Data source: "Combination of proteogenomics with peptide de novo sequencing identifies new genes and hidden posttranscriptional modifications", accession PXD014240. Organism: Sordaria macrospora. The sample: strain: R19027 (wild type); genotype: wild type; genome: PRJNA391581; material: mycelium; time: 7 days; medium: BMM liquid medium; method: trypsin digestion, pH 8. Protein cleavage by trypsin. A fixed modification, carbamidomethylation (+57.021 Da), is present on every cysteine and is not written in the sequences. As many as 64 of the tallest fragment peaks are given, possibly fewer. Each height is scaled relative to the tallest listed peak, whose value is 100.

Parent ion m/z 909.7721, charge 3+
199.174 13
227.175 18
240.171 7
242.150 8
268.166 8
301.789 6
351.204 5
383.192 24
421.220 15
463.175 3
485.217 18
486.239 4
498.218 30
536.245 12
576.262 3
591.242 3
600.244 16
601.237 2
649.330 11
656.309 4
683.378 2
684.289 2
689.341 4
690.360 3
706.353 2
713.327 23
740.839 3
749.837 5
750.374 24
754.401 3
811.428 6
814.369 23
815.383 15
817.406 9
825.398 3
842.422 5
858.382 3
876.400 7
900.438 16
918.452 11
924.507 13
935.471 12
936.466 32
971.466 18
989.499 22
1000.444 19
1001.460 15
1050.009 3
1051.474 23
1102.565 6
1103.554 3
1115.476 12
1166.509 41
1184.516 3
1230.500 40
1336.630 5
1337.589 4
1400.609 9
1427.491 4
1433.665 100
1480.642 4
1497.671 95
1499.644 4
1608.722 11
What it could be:
  LLFDAEQTALQPGIDDWTLDYM[Oxidation]R (0.99)
Modified residues: oxidation on M22 | Molecular formula: C122H183N29O40S | Calculated monoisotopic mass: 2726.2898 Da | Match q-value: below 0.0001 | Protein match: Proline dehydrogenase (SMACR_00512, A0A8S9A1R3) | Protein positions: 288-310
Labelled peaks: 485.217 -> y3; 600.244 -> y4; 713.327 -> y5; 814.369 -> y6; 1000.444 -> y7; 1115.476 -> y8; 1230.500 -> y9; 1400.609 -> y11; 1497.671 -> y12; 227.175 -> b2; 689.341 -> b6; 817.406 -> b7; 918.452 -> b8; 989.499 -> b9; 1102.565 -> b10; 421.220 -> y3-CH4SO; 536.245 -> y4-CH4SO; 649.330 -> y5-CH4SO; 750.374 -> y6-CH4SO; 1051.474 -> y8-CH4SO; 1166.509 -> y9-CH4SO; 1433.665 -> y12-CH4SO; 1480.642 -> y12-NH3; 1608.722 -> y13-NH3; 900.438 -> b8-H2O; 971.466 -> b9-H2O; 242.150 -> int(LQ); 268.166 -> int(PGI); 383.192 -> int(PGID); 498.218 -> int(PGIDD)